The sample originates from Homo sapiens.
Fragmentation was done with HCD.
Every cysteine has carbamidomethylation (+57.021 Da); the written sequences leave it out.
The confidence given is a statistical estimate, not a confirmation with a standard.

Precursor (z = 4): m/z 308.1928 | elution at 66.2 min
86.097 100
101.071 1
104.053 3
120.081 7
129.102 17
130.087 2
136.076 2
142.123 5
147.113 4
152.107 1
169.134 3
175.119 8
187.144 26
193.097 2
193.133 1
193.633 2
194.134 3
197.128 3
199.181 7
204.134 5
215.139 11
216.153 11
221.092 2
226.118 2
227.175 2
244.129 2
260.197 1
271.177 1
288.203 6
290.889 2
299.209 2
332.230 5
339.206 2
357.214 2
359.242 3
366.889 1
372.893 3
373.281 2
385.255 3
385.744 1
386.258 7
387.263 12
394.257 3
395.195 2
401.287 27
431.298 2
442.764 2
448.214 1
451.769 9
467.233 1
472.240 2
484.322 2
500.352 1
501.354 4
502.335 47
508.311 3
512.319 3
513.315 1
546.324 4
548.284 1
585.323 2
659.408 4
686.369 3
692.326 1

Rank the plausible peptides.
LTLDKLDVKGK
Est. probability: 0.99

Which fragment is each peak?
- immonium L/I, 86.097
- a2, 187.144
- y1-H2O, 129.102
- y4++, 216.153
- b2, 215.139
- y8++, 451.769
- y2, 204.134
- y3, 332.230
- y6, 659.408
- y1, 147.113
- y5, 546.324
- y9++, 508.311
- y7++, 394.257
- b2-H2O, 197.128
- y10+++, 372.893
- y1-NH3, 130.087
- int DK, 244.129
- y9+++, 339.206
- int DKLD, 472.240
- int LDK, 357.214
- y4, 431.298
- y8-H2O++, 442.764
- y7-NH3++, 385.744

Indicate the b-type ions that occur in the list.
b2.

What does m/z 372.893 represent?
The peak at m/z 372.893 belongs to y10+++, i.e. the last 10 residues (TLDKLDVKGK), charge 3+.